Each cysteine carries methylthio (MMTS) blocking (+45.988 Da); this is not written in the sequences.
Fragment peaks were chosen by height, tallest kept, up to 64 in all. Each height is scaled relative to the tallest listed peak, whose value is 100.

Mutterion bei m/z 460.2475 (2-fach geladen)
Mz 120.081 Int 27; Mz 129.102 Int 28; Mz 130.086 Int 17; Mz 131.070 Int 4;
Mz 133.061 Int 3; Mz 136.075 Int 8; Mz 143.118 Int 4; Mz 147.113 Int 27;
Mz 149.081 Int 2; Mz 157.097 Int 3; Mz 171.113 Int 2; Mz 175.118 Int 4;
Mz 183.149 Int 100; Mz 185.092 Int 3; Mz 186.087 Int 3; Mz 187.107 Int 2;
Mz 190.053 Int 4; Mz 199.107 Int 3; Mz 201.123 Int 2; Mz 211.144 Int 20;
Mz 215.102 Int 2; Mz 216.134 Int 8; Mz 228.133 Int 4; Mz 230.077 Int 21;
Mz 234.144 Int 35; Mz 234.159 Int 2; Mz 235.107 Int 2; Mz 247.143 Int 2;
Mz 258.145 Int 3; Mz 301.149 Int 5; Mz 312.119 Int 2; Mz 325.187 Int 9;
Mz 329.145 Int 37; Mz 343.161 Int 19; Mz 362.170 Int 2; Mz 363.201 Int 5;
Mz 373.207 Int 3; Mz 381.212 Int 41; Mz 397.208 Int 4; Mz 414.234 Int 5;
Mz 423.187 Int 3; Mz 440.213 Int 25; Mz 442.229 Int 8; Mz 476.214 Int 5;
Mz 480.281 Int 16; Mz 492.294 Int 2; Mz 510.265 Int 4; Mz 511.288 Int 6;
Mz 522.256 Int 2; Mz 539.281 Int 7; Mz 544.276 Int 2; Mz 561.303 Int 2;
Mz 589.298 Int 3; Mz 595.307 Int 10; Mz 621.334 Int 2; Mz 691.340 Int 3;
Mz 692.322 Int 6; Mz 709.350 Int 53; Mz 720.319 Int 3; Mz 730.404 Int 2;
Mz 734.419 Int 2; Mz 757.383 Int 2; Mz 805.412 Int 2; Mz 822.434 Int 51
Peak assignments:
| m/z | ion |
|---|---|
| 147.11 | y(1) |
| 234.14 | y(2) |
| 381.21 | y(3) |
| 480.28 | y(4) |
| 595.31 | y(5) |
| 709.35 | y(6) |
| 822.43 | y(7) |
| 211.14 | b(2) |
| 325.19 | b(3) |
| 440.21 | b(4) |
| 539.28 | b(5) |
| 129.10 | y(1)-H2O |
| 130.09 | y(1)-NH3 |
| 216.13 | y(2)-H2O |
| 363.20 | y(3)-H2O |
| 691.34 | y(6)-H2O |
| 692.32 | y(6)-NH3 |
| 805.41 | y(7)-NH3 |
| 423.19 | b(4)-NH3 |
| 522.26 | b(5)-NH3 |
| 183.15 | a(2) |
| 511.29 | a(5) |
| 187.11 | DV-CO internal |
| 215.10 | DV internal |
| 228.13 | LN internal |
| 230.08 | ND internal |
| 235.11 | FS internal |
| 247.14 | VF internal |
| 329.15 | NDV internal |
| 343.16 | LND internal |
| 362.17 | DVF internal |
| 442.23 | LNDV internal |
| 476.21 | NDVF internal |
| 120.08 | immonium F |
Best hit: PLNDVFSK
Estimated confidence: 0.99
Modified residues: none
Formula: C42H66N10O13
Calculated monoisotopic mass: 918.4811 Da
Share of listed intensity explained: 87%
Cleavages seen: 7 of 7
Species: Marchantia polymorpha
Order taken from the database: none

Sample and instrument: Species of origin: Marchantia polymorpha. The protease used was trypsin. Run on Orbitrap Exploris 480, fragmented with HCD.